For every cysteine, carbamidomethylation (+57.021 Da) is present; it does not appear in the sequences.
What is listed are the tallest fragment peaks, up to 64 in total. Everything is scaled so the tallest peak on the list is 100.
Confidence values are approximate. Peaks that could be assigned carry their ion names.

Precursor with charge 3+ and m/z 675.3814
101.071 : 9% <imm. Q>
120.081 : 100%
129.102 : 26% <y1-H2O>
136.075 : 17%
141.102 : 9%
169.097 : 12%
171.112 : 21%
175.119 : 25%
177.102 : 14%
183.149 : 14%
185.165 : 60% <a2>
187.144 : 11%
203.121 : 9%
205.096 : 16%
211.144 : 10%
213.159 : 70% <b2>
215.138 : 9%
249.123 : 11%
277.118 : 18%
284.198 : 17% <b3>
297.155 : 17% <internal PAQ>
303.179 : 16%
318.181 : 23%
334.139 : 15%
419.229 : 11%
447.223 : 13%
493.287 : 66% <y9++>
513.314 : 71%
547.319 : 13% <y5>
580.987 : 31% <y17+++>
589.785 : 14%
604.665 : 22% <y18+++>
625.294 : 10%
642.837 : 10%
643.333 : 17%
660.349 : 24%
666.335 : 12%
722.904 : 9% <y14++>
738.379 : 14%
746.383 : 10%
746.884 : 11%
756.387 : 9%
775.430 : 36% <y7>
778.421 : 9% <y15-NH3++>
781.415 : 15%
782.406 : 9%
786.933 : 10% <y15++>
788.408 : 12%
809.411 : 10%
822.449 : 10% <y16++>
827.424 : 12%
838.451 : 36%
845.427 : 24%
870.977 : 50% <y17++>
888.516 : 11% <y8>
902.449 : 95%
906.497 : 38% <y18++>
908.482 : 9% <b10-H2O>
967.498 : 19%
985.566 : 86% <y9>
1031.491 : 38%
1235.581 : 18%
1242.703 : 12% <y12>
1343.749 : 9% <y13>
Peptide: IVAPAQTTGSIPIVESANKK
Posterior probability: 99%
Also possible: none found
Chemical formula: C89H154N24O29
Monoisotopic mass: 2023.1314 Da
Error: -4.4 ppm
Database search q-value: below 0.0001
Protein match: Spermidine/putrescine import ATP-binding protein PotA (potA, A0A4Q5HDB6)
Residues: 457-476
Further peaks fit a co-eluting peptide: IGFEGGQM[Oxidation]PIQR/2 at m/z 674.84, with b2 171.112, y1 175.119, y2 303.179, b3 318.181, b4 447.223, y4 513.314, y5 660.349, y6 788.408, y7 845.427, y8 902.449, y9 1031.491, y11 1235.581

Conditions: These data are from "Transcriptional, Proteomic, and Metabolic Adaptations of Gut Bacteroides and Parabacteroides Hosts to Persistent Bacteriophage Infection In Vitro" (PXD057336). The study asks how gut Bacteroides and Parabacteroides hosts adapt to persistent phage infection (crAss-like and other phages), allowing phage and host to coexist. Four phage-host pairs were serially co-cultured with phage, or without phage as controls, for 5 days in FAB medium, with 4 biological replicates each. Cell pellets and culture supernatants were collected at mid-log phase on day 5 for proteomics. The digestion used trypsin. Acquired on Orbitrap Exploris 480 with HCD.